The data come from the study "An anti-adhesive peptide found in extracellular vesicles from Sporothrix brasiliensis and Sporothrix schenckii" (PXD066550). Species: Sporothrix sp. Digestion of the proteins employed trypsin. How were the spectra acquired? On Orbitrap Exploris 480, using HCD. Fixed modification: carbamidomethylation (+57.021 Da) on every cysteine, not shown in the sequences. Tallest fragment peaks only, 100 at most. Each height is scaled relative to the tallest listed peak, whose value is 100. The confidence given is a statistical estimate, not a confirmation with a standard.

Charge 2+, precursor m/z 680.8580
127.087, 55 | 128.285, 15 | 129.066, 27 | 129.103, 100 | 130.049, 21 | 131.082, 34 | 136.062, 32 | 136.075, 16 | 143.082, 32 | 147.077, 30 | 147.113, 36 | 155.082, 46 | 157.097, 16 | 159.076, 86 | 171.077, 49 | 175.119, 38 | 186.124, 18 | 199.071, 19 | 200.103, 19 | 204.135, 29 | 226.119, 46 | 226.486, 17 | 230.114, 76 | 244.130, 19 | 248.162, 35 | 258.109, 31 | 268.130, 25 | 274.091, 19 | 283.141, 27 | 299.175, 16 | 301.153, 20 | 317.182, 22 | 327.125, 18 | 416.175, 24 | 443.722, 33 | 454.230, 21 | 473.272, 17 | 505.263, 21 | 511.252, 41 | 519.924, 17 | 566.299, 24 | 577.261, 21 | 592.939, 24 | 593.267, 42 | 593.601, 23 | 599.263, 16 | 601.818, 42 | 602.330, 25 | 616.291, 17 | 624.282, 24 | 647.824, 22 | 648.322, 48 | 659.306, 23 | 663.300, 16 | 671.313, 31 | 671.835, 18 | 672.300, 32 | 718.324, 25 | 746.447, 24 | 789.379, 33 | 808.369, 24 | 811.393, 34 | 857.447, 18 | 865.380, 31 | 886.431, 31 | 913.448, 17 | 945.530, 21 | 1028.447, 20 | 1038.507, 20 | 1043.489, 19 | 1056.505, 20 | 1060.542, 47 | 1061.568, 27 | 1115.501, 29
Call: [Carbamyl]-LSGDAQLKQETK
Estimated confidence: very likely
Runners-up: -
Mods: carbamylation on the N-terminus
Chemical formula: C56H97N17O22
Monoisotopic mass: 1359.6994 Da
Mass error: +1.5 ppm
Matched intensity: 21%
Cleavages seen: 8 of 11
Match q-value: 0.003
Source protein: Uncharacterized protein (SEUCBS140593_002532, A0ABP0B7D6)
Residues the ladder does not order: A5-Q6, L7-K8, Q9-E10
Annotated peaks: 147.113 = y1, 248.162 = y2, 505.263 = y4, 746.447 = y6, 945.530 = y8, 473.272 = y8 2+, 1060.542 = y9, 157.097 = b1, 244.130 = b2, 301.153 = b3, 416.175 = b4, 226.119 = b2-H2O, 283.141 = b3-H2O, 129.103 = a1